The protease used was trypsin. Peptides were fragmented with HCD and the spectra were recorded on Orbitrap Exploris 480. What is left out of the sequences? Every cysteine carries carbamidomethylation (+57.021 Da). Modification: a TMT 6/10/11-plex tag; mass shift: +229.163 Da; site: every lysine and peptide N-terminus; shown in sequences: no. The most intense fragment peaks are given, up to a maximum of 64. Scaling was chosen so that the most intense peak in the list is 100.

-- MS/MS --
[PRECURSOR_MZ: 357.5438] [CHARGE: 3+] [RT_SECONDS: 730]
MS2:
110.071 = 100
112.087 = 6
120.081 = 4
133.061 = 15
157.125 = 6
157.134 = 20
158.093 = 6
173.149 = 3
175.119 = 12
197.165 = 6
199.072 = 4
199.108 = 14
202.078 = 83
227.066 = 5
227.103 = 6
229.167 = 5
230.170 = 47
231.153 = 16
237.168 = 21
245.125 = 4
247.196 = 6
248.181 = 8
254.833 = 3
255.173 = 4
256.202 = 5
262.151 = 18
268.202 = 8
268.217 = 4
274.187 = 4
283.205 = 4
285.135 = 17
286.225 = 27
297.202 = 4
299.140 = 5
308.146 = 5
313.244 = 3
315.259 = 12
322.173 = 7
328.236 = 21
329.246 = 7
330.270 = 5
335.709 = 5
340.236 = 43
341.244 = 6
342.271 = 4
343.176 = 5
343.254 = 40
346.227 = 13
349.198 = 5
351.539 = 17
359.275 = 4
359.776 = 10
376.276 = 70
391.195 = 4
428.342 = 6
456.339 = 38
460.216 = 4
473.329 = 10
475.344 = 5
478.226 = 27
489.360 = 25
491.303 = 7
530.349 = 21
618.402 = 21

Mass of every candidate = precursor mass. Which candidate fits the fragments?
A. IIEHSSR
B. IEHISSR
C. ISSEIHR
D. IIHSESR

D = IIHSESR. Matched b and y ions: 5 for A, 3 for B, 2 for C and 8 for D.

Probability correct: 0.99
Explained peaks: H immonium 110.071, R-NH3 immonium 112.087, y1-NH3 158.093, y1 175.119, whole tag 230.170, y2-NH3 245.125, y2 262.151, b3²⁺ 297.202, y5-H2O²⁺ 299.140, y5²⁺ 308.146, a1 315.259, b1 343.254, precursor-H2O³⁺ 351.539, y3 391.195, a2 428.342, b2 456.339, y4-H2O 460.216, y4 478.226